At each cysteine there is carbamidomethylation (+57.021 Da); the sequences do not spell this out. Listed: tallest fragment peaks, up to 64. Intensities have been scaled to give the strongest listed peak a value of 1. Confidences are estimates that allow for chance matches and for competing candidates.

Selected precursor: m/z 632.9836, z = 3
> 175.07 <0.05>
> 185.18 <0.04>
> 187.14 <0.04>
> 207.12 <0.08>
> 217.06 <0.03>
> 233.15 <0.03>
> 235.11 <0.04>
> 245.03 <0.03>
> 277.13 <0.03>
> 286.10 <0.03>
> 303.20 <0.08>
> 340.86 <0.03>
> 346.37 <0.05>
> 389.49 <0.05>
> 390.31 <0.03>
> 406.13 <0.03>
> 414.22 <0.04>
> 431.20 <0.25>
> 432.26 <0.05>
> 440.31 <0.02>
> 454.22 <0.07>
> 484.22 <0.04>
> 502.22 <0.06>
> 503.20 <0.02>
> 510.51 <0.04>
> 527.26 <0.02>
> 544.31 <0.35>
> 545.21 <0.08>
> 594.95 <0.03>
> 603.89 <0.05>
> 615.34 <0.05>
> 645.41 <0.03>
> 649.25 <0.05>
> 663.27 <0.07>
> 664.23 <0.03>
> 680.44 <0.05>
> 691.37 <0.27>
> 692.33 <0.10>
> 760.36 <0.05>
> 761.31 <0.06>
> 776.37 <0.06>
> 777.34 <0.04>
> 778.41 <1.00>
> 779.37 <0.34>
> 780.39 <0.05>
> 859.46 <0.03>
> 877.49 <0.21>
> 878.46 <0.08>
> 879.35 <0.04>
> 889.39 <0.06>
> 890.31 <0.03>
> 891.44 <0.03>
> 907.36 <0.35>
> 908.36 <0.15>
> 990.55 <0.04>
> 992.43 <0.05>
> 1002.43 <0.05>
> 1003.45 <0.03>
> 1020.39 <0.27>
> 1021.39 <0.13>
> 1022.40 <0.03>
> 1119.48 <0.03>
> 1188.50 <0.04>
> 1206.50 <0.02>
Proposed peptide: DEKEFEELVSFIQQR
Certainty: 0.99
Other contenders: none close
Modified residues: none
Theoretical neutral mass: 1895.9265 Da
Precursor error: +1.3 ppm
Protein match: Titin (TTN, Q8WZ42)
Position in protein: 9562-9576
Residues the ladder does not order: D1-E2
Fragment assignments: y1 at 175.07 | y2 at 303.20 | y3 at 431.20 | y4 at 544.31 | y5 at 691.37 | y6 at 778.41 | y7 at 877.49 | y8 at 990.55 | b2 at 245.03 | b3++ at 187.14 | b4 at 502.22 | b5 at 649.25 | b7 at 907.36 | b7++ at 454.22 | b8 at 1020.39 | b9 at 1119.48 | b10 at 1206.50 | b10++ at 603.89 | y2-NH3 at 286.10 | y3-NH3 at 414.22 | y4-NH3 at 527.26 | y7-H2O at 859.46 | b4-H2O at 484.22 | b7-H2O at 889.39 | b8-H2O at 1002.43 | b10-H2O at 1188.50 | a2 at 217.06 | y3 M+1 at 432.26 | b4 M+1 at 503.20 | y4 M+1 at 545.21 | y5 M+1 at 692.33 | y6 M+1 at 779.37 | y7 M+1 at 878.46 | b7 M+1 at 908.36 | b8 M+1 at 1021.39

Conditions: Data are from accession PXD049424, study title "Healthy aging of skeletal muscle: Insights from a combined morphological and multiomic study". organism=Homo sapiens. Digestion protease: trypsin. Instrument = Orbitrap Fusion Lumos; fragmentation = HCD. Fragments were measured at unit resolution, so match them within 0.5 m/z.